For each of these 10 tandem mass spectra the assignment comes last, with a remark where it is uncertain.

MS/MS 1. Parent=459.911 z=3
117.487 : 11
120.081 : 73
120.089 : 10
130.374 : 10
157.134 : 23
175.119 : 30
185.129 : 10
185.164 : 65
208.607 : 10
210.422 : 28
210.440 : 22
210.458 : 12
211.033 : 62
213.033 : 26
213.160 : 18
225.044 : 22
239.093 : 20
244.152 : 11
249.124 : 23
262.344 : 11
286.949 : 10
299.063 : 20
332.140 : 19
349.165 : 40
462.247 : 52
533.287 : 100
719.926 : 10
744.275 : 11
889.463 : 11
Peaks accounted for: 175.119: y1 +R, 349.165: y2 +C[+71.0371], 462.247: y3 +I, 533.287: y4 +A, 889.463: y8, 213.160: b2 +VI, 332.140: y2-NH3, 185.164: a2, 157.134: int(AL-CO), 185.129: int(AL), 120.081: F immonium
Possible sequences: {"VIFEGDALAIC[+71.0371]R": "90%"}

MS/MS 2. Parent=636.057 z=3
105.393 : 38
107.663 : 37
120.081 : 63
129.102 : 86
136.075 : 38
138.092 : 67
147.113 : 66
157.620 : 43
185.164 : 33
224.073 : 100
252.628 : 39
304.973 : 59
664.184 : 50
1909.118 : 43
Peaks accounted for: 147.113: y1 +K, 129.102: b2++ +KK
Possible sequences: {"KKPVNPKKAKPSANTAVK": "60%"}

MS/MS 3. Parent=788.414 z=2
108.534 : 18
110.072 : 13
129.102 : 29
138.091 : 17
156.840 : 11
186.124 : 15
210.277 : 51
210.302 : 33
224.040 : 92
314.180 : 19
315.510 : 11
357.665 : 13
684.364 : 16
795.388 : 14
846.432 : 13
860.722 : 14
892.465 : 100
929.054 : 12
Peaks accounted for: 892.465: y8, 186.124: b2 +GK, 314.180: b3 +Q, 684.364: b6 +EQI, 129.102: y1-H2O
Possible sequences: {"GKQEQIPPMYSAVK": "60%"}

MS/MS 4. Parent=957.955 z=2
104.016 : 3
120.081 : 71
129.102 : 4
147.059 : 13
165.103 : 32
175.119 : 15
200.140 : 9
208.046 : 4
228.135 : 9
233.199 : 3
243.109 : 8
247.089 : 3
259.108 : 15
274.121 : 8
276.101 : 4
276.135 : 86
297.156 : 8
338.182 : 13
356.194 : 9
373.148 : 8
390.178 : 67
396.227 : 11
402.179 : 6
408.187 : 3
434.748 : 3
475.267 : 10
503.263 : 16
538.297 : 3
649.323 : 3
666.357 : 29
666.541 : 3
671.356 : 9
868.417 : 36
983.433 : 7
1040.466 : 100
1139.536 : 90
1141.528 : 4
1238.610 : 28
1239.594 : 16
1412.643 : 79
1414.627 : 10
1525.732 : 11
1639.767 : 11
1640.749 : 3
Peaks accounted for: 175.119: y1 +R, 338.182: y2 +Y, 538.297: y4 +SI, 666.357: y5 +Q, 868.417: y7 +SD, 1040.466: y9 +GD, 1139.536: y10 +V, 1238.610: y11 +V, 1412.643: y12 +C[+71.0371], 1525.732: y13 +L, 1639.767: y14 +N, 276.135: b2 +FQ, 390.178: b3 +N, 503.263: b4 +L, 259.108: b2-NH3, 373.148: b3-NH3, 475.267: a4, 200.140: int(NL-CO), 228.135: int(NL), 243.109: int(QN), 274.121: int(C[+71.0371]V), 356.194: int(QNL), 402.179: int(NLC[+71.0371]), 120.081: F immonium
Possible sequences: {"FQNLC[+71.0371]VVGDSDQSIYR": "90%"}

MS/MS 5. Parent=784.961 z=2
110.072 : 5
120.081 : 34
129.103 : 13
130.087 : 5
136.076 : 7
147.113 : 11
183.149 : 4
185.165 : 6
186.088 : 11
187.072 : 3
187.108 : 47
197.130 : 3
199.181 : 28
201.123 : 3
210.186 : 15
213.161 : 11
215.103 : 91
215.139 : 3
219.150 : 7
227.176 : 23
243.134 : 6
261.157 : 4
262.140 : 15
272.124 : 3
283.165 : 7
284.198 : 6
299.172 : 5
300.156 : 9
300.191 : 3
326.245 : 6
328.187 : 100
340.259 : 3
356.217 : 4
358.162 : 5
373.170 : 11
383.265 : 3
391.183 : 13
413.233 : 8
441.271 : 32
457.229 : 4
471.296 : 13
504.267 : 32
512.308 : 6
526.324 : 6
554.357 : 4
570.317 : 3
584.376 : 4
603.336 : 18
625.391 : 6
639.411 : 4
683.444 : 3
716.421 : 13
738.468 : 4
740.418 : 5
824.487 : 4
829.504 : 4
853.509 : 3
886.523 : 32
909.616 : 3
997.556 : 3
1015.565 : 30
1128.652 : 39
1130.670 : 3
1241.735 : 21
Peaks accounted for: 147.113: y1 +K, 262.140: y2 +D, 391.183: y3 +E, 504.267: y4 +L, 603.336: y5 +V, 716.421: y6 +L, 829.504: y7 +I, 886.523: y8 +G, 1015.565: y9 +E, 1128.652: y10 +L, 1241.735: y11 +I, 215.103: b2 +DV, 328.187: b3 +I, 441.271: b4 +I, 554.357: b5 +L, 740.418: b7 +EG, 853.509: b8 +I, 129.103: y1-H2O, 130.087: y1-NH3, 373.170: y3-H2O, 997.556: y9-H2O, 187.108: a2, 300.191: a3, 185.165: int(VI-CO), 187.072: int(EG), 199.181: int(II-CO), 213.161: int(VI), 215.139: int(LE-CO), 227.176: int(II), 243.134: int(LE), 284.198: int(GIL), 300.156: int(LEG), 326.245: int(VII), 340.259: int(IIL), 356.217: int(ILE), 358.162: int(LED), 383.265: int(GILV), 457.229: int(VLED)
Possible sequences: {"DVIILEGILVLEDK": "99%"}
Intensity explained: 79%; Cleavages seen: 12 of 13; Residues whose order the peaks leave open: D1-V2

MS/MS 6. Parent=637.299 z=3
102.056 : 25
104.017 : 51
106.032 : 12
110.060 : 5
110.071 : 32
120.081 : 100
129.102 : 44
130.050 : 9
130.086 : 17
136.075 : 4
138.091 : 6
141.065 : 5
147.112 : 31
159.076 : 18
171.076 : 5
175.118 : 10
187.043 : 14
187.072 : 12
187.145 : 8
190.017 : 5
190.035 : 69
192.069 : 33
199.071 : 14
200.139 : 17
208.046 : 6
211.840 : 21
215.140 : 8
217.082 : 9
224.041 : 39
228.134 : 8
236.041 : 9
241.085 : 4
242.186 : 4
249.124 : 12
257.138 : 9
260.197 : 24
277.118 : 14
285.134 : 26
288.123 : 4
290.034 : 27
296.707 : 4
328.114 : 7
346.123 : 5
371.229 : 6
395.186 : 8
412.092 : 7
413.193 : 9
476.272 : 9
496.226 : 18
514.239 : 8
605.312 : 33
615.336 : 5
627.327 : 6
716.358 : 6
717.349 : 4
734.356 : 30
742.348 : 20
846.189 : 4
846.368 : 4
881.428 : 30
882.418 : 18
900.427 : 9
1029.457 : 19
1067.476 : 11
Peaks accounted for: 147.112: y1 +K, 260.197: y2 +L, 476.272: y4 +SE, 605.312: y5 +E, 734.356: y6 +E, 881.428: y7 +F, 1067.476: y9 +GE, 285.134: b2 +HF, 413.193: b3 +Q, 514.239: b4 +T, 627.327: b5 +L, 742.348: b6 +D, 900.427: b8 +TG, 1029.457: b9 +E, 129.102: y1-H2O, 130.086: y1-NH3, 242.186: y2-H2O, 371.229: y3-H2O, 716.358: y6-H2O, 395.186: b3-H2O, 496.226: b4-H2O, 882.418: b8-H2O, 257.138: a2, 141.065: int(TG-H2O), 159.076: int(TG), 187.072: int(GE), 187.145: int(TL-CO), 199.071: int(DT-H2O), 215.140: int(TL), 217.082: int(DT), 249.124: int(EF-CO), 277.118: int(EF), 328.114: int(EES-H2O), 346.123: int(EES), 102.056: E immonium, 110.071: H immonium, 120.081: F immonium
Possible sequences: {"HFQTLDTGEFEESELK": "99%"}
Intensity explained: 63%; Cleavages seen: 13 of 15; Residues whose order the peaks leave open: H1-F2, S13-E14

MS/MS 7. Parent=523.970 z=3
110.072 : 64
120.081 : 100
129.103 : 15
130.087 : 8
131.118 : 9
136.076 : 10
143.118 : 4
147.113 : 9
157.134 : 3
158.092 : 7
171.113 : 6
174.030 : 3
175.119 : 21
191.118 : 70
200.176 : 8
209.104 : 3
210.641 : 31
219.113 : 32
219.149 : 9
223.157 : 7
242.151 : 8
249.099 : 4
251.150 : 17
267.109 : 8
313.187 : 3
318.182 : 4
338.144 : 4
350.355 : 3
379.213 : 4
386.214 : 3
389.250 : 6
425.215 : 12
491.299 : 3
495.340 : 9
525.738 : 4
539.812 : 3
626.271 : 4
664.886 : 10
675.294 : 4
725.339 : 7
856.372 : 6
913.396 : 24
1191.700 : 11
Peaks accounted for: 175.119: y1 +R, 389.250: y3 +LT, 539.812: y9++, 1191.700: y10 +L, 664.886: y11++ +H, 242.151: b2 +LQ, 379.213: b3 +H, 158.092: y1-NH3, 110.072: H immonium
Possible sequences: {"LQHLAHLRPDLTR": "90%"}
Intensity explained: 23%; Cleavages seen: 5 of 12; Residues whose order the peaks leave open: L1-Q2, A5-D10, L11-T12

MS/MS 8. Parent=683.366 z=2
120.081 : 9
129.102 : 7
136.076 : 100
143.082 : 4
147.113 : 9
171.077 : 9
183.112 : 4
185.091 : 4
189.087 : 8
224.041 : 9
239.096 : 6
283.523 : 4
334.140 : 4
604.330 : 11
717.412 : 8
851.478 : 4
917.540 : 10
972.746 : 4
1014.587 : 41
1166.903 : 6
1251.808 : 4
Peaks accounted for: 147.113: y1 +K, 604.330: y6, 717.412: y7 +L, 917.540: y9 +SL, 1014.587: y10 +P, 189.087: b2 +ST, 129.102: y1-H2O, 171.077: b2-H2O, 334.140: b3-H2O, 185.091: int(PS), 136.076: Y immonium
Possible sequences: {"STYPSLLSLEGAK": "99%"}
Intensity explained: 80%; Cleavages seen: 6 of 12; Residues whose order the peaks leave open: S1-T2, S5-L6, S8-A12

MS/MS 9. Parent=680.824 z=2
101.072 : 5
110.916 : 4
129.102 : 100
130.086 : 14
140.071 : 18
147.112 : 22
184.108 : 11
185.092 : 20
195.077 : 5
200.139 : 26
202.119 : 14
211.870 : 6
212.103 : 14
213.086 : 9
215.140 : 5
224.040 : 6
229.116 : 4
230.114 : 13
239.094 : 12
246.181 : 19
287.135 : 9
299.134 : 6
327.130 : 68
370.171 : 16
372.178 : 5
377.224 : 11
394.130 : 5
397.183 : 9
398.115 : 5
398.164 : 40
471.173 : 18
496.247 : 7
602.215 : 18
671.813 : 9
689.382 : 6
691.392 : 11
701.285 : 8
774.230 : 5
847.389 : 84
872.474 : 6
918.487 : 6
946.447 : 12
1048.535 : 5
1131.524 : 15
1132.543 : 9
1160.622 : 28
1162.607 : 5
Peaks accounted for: 147.112: y1 +K, 246.181: y2 +V, 377.224: y3 +M, 847.389: y7, 946.447: y8 +V, 1131.524: y11 +GGA, 230.114: b2 +QT, 287.135: b3 +G, 129.102: y1-H2O, 130.086: y1-NH3, 212.103: b2-H2O, 213.086: b2-NH3, 327.130: b4-NH3, 397.183: b5-H2O, 398.164: b5-NH3, 496.247: b6-H2O, 101.072: a1, 202.119: a2, 671.813: precursor-H2O++, 471.173: int(PDEE), 602.215: int(PDEEM), 701.285: int(PDEEMV)
Possible sequences: {"QTGGAVPDEEMVK": "99%"}
Intensity explained: 69%; Cleavages seen: 7 of 12; Residues whose order the peaks leave open: Q1-T2, G4-A5, P7-E10

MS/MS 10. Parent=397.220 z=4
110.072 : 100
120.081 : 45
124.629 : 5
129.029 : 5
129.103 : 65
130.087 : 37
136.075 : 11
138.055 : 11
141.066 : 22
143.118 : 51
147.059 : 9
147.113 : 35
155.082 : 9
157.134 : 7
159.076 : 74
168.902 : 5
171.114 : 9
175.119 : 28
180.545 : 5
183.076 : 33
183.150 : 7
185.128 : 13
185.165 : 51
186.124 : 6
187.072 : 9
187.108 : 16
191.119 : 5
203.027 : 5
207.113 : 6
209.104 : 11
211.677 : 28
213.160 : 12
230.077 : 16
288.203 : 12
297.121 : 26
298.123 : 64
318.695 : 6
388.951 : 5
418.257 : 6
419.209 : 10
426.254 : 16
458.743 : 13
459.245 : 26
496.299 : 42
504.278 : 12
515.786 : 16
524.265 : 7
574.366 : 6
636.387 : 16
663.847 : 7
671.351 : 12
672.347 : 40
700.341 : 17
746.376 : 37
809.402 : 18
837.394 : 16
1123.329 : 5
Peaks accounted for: 147.113: y1 +K, 426.254: y4 +HAA, 636.387: y6 +PL, 318.695: y6++, 459.245: y12+++, 524.265: b9++, 129.103: y1-H2O, 130.087: y1-NH3, 496.299: b4-H2O, 183.150: a2, 700.341: int(PFRSPD), 110.072: H immonium, 120.081: F immonium
Possible sequences: {"LPFRSPDHPLHAAK": "90%"}
Intensity explained: 35%; Cleavages seen: 5 of 13; Residues whose order the peaks leave open: L1-P2, F3-H8, H11-A13

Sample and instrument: Species: Bacillus subtilis subsp. subtilis str. 168. The peptides come from proteins digested with trypsin. MS used: Q Exactive.